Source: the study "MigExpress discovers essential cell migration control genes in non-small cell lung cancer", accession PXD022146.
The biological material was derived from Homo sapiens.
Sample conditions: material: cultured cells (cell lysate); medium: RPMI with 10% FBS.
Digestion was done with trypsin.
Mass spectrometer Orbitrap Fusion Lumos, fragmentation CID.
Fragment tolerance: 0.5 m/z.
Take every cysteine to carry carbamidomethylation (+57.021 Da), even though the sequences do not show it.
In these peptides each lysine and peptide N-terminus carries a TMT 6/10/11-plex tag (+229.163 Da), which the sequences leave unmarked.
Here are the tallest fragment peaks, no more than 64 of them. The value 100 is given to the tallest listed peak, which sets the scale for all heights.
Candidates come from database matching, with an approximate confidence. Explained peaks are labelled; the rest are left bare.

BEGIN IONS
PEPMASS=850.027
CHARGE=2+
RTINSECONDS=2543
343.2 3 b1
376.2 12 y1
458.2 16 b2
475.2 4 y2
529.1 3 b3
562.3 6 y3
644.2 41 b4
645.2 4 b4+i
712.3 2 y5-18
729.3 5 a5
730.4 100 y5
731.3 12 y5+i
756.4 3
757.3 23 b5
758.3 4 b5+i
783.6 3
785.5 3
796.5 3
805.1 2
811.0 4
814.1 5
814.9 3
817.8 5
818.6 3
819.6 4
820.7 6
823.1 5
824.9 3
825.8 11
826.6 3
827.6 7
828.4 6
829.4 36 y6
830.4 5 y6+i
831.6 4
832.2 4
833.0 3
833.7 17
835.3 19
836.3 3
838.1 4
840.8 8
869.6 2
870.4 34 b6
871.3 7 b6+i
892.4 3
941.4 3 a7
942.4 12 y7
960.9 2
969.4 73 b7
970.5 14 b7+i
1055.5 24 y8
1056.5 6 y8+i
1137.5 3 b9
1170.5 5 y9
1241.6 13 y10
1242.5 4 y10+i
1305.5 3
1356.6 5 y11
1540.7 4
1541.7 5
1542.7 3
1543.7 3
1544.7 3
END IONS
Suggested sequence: LDADLLVPASVK
Posterior probability: 0.99
Modified residues: only the fixed ones
Elemental formula: C72[13C]8H137N15[15N]2O22
Calculated mass: 1698.0333 Da
Share of listed intensity explained: 74%
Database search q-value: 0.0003
Taxon: Homo sapiens
Order not shown by the fragments: P8-A9